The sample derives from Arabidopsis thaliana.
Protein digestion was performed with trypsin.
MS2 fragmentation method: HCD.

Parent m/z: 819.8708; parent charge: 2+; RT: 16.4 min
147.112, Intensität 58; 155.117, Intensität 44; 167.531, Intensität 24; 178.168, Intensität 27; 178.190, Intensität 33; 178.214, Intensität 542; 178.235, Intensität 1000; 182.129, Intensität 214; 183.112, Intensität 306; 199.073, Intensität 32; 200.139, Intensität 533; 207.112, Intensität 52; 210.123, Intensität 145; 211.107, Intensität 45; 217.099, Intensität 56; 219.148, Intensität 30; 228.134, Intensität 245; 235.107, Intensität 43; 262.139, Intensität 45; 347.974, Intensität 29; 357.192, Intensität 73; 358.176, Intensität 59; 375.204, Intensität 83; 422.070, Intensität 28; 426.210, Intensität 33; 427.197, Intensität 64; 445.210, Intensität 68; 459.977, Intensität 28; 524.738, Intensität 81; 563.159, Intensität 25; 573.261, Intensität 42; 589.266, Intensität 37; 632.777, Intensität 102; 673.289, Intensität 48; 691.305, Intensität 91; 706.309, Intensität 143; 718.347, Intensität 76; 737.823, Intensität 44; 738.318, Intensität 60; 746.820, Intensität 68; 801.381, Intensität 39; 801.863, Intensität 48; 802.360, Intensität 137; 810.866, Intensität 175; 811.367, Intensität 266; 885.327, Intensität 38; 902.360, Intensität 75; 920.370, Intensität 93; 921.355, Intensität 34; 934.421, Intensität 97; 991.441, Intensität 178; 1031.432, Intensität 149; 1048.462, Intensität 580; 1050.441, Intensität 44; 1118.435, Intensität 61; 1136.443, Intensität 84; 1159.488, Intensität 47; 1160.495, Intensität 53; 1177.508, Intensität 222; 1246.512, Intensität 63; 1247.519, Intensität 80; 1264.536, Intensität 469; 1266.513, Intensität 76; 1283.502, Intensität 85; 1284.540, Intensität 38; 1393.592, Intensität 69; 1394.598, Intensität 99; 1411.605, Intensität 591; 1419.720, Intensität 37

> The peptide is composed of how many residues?
The peptide has 15 residues.

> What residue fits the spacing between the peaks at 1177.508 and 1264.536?
The step is 87.028; serine (S) has residue mass 87.032 and matches it.

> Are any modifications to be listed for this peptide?
None to report.

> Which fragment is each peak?
y1 (147.112) | y2 (262.139) | y6 (718.347) | y8 (934.421) | y9 (991.441) | y10 (1048.462) | y10^2 (524.738) | y11 (1177.508) | y11^2 (589.266) | y12 (1264.536) | y12^2 (632.777) | y13 (1411.605) | y13^2 (706.309) | b2 (228.134) | b3 (375.204) | b14^2 (746.820) | y7-H2O (801.381) | y7-NH3 (802.360) | y10-NH3 (1031.432) | y11-H2O (1159.488) | y11-NH3 (1160.495) | y12-H2O (1246.512) | y12-NH3 (1247.519) | y13-H2O (1393.592) | y13-NH3 (1394.598) | b2-H2O (210.123) | b2-NH3 (211.107) | b3-H2O (357.192) | b3-NH3 (358.176) | b4-NH3 (445.210) | b5-H2O (573.261) | b14-H2O^2 (737.823) | a2 (200.139) | precursor-H2O^2 (810.866) | precursor-NH3^2 (811.367) | internal FS-CO (207.112) | internal FS-H2O (217.099) | internal FS (235.107) | b14-H2O^2 13C (738.318)

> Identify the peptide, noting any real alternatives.
QVFSEGGDTGNREDK
Conf.: 99%

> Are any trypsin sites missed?
1, on the C-terminal side of R12.